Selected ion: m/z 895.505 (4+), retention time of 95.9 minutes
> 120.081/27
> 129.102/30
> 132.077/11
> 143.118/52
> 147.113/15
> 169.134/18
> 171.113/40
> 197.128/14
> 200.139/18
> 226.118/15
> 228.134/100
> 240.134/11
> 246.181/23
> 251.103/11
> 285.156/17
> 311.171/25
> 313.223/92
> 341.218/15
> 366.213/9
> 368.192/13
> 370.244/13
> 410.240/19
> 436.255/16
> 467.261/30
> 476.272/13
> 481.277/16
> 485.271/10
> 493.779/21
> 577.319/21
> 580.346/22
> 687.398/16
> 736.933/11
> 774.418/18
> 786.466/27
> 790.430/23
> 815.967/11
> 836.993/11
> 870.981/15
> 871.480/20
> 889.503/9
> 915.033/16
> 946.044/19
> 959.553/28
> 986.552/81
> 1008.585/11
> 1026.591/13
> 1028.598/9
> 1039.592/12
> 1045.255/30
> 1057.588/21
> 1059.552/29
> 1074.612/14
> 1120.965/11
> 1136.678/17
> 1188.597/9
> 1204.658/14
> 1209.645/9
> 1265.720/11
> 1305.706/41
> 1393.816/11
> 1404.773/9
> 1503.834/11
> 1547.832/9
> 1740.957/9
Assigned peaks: y1 +K at 147.113 | y2 +V at 246.181 | y4 +TE at 476.272 | y5 +T at 577.319 | y7 +NV at 790.430 | y8 +V at 889.503 | y9 +P at 986.552 | y9++ at 493.779 | y10 +A at 1057.588 | y11 +F at 1204.658 | y12 +T at 1305.706 | y13 +V at 1404.773 | y14 +V at 1503.834 | b2 +IG at 171.113 | b3 +G at 228.134 | b4 +I at 341.218 | y1-H2O at 129.102 | y8-H2O at 871.480 | y9-NH3++ at 485.271 | b6-H2O at 481.277 | b7-H2O at 580.346 | a2 at 143.118 | a3 at 200.139 | a4 at 313.223 | int. VP-CO at 169.134 | int. VP at 197.128 | int. GGIG at 285.156 | int. PVN at 311.171 | int. PVNV at 410.240 | immonium F at 120.081
What it could be:
1) IGGIGTVPVGRVETGVLK[+57.0215]PGMVVTFAPVNVTTEVK (speculative)
2) IGGIGTVPVGRVE[+57.0215]TGVLKPGMVVTFAPVNVTTEVK (speculative)
3) IGGIGTVPVGRVETGVLKPGM[+57.0215]VVTFAPVNVTTEVK (speculative)
Too few site-determining ions to place the modification firmly.
Measured neutral mass: 3577.991 Da

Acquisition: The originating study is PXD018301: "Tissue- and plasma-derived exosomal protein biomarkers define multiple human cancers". The study's record names Homo sapiens and Mus musculus. The sample: strain: Pan02 (pancreatic cancer cell line); material: exosomes from cell culture supernatant; extract: sequential ultracentrifugation, tryptic digest. Digested with trypsin. MS/MS fragmentation: HCD.